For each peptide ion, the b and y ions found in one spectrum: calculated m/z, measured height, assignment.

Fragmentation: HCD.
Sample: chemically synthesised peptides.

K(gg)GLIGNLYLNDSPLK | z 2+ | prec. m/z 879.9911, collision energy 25
-----
1612.87 2.0 b14
1516.84 7.0 y14
1459.82 13.0 y13
1402.73 6.0 b12
1346.73 38.0 y12
1315.70 11.0 b11
1233.65 100.0 y11
1200.67 2.0 b10
1176.63 14.0 y10
1086.63 9.0 b9
1062.58 15.0 y9
973.55 12.0 b8
949.50 30.0 y8
810.48 14.0 b7
786.44 15.0 y7
730.41 2.0 y13²⁺
697.40 7.0 b6
673.35 16.0 y6
583.36 9.0 b5
559.31 6.0 y5
526.33 60.0 b4
444.28 20.0 y4
413.25 42.0 b3
357.25 11.0 y3
300.17 10.0 b2
147.11 4.0 y1
-----

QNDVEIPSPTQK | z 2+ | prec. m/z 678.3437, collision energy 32
-----
1227.62 2.0 y11
1113.58 6.0 y10
998.55 6.0 y9
899.48 17.0 y8
770.44 20.0 y7
699.33 2.0 b6
657.36 100.0 y6
586.25 5.0 b5
560.30 9.0 y5
473.27 37.0 y4
457.20 4.0 b4
376.22 3.0 y3
358.14 11.0 b3
329.18 1.0 y6²⁺
275.17 5.0 y2
243.11 7.0 b2
147.11 3.0 y1
-----

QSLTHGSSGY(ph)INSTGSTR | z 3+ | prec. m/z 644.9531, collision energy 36
-----
1366.56 3.0 y13
1309.54 3.0 y12
1078.46 2.0 y9
855.40 9.0 b9
835.43 22.0 y8
752.31 7.0 y14²⁺
722.34 100.0 y7
711.34 2.0 b7
608.30 86.0 y6
549.72 3.0 b10²⁺
521.27 48.0 y5
420.22 57.0 y4
363.20 9.0 y3
276.17 4.0 y2
216.10 4.0 b2
175.12 22.0 y1
-----

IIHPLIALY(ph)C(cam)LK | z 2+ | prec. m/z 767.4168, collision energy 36
-----
1170.60 79.0 y9
1073.55 18.0 y8
960.46 28.0 y7
871.58 5.0 b8
847.38 44.0 y6
776.34 26.0 y5
758.49 7.0 b7
687.46 6.0 b6
663.26 38.0 y4
654.33 9.0 y10²⁺
585.80 6.0 y9²⁺
574.37 5.0 b5
461.29 5.0 b4
420.23 19.0 y3
364.23 100.0 b3
260.20 8.0 y2
227.18 4.0 b2
147.11 18.0 y1
-----

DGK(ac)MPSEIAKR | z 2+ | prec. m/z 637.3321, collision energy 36
-----
931.50 26.0 y8
800.46 100.0 y7
703.41 7.0 y6
616.38 3.0 y5
487.34 7.0 y4
466.26 2.0 y8²⁺
400.73 7.0 y7²⁺
374.25 4.0 y3
343.16 83.0 b3
303.21 2.0 y2
175.12 11.0 y1
173.06 1.0 b2
-----